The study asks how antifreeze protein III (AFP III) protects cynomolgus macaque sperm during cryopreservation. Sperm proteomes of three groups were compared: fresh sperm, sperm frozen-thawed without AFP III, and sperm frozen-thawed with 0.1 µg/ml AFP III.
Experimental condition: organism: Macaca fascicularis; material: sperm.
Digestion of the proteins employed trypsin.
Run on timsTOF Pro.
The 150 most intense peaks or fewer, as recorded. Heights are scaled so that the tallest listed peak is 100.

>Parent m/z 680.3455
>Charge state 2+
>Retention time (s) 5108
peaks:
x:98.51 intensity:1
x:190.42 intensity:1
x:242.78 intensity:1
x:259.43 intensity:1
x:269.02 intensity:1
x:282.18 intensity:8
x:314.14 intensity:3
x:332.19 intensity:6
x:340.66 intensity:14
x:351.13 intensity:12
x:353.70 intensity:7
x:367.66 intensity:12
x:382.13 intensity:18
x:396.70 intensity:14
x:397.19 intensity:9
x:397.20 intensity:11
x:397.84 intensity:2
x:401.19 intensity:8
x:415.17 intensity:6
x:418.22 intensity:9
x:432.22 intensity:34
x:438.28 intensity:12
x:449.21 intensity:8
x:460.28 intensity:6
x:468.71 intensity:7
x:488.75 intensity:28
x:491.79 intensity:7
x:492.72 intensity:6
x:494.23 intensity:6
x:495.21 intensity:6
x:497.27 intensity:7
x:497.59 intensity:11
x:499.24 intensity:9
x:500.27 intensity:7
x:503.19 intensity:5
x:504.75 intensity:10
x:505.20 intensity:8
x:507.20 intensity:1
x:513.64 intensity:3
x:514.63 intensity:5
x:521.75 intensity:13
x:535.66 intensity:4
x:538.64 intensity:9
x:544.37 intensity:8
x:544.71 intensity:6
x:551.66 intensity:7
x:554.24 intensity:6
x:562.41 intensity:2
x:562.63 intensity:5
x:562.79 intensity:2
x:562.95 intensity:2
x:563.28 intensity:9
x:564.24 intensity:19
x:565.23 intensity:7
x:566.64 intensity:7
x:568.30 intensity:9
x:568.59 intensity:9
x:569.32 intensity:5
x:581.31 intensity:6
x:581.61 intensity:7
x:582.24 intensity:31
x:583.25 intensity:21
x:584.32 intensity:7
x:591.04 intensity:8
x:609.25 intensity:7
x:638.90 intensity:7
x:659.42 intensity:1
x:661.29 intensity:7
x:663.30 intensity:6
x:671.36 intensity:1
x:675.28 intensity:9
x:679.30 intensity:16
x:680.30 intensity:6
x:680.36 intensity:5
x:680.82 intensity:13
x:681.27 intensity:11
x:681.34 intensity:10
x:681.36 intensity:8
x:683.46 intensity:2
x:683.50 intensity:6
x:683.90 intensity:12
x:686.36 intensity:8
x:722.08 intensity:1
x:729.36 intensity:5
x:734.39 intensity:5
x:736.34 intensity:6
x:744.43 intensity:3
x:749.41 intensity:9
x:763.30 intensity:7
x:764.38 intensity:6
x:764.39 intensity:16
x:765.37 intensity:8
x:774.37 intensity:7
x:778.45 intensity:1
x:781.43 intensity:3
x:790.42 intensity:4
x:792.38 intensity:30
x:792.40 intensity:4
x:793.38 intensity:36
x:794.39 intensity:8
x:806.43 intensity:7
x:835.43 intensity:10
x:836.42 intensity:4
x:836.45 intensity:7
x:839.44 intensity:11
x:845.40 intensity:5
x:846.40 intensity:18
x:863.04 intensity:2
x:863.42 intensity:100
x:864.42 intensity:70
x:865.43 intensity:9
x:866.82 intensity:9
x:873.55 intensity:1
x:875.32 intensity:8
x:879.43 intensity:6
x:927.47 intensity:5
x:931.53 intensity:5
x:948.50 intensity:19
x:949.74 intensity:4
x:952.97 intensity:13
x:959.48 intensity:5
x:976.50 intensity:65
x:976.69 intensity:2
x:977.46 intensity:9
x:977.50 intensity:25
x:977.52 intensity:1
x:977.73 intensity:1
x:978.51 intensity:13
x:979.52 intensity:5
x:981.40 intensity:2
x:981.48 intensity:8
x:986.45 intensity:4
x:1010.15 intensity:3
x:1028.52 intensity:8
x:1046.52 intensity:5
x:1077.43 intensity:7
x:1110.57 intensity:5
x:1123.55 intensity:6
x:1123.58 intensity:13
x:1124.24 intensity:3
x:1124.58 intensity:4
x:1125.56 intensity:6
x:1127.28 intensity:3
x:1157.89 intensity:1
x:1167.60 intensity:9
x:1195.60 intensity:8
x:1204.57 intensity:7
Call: HDELSPLALFAF
Confidence in the match: near certain
Modifications: none
Chemical formula: C65H94N14O18
Theoretical neutral mass: 1358.6871 Da
Cleavages seen: 7 of 11
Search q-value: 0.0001
Neutral mass: 1358.676 Da
Termini: one end was not made by the enzyme
Order taken from the database: H1-E3, P6-L7, A11-F12
Ion assignments:
| m/z | ion |
|---|---|
| 863.42 | b8 |
| 864.42 | b8 isotope |
| 976.50 | b9 |
| 432.22 | b8++ |
| 582.24 | b5 |
| 792.38 | b7 |
| 488.75 | b9++ |
| 977.50 | b9 isotope |
| 583.25 | b5 isotope |
| 564.24 | b5-H2O |
| 382.13 | b3 |
| 764.39 | a7 |
| 396.70 | b7++ |
| 1123.58 | b10 |
| 978.51 | b9 2nd isotope |
| 835.43 | a8 |
| 865.43 | b8 2nd isotope |
| 397.19 | b7++ isotope |
| 568.30 | y5 |
| 282.18 | int. PLA |
| 565.23 | b5-H2O isotope |
| 661.29 | b6-H2O |
| 497.27 | y4 |
| 774.37 | b7-H2O |
| 495.21 | b4 |
| 845.40 | b8-H2O |
| 979.52 | b9 3rd isotope |
| 836.42 | a8 isotope |
| 1124.58 | b10 isotope |
| 778.45 | y7 |